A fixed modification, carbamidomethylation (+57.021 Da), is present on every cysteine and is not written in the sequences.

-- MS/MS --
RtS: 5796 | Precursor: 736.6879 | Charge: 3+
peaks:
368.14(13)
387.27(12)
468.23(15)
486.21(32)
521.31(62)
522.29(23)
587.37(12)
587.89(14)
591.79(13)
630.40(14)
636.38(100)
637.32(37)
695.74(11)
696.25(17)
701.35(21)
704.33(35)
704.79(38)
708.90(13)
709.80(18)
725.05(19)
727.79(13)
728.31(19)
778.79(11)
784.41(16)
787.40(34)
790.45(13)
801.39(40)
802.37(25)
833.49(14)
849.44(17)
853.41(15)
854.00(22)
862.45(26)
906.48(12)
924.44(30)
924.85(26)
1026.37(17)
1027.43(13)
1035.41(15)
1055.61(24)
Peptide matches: no reliable match
Observed mass: 2207.042 Da

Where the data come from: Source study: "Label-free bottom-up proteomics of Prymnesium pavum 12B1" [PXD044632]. Derived from Prymnesium parvum. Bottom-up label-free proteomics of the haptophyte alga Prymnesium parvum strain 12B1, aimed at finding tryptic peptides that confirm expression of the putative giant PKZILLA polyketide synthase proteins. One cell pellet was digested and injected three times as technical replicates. Experimental condition: strain: 12B1; material: lyophilized cell pellet; extract: tryptic peptides (urea/SDS lysate). Protease used: trypsin. Setup: Orbitrap Fusion, CID. Fragment masses are of low resolution, good to about 0.5 m/z.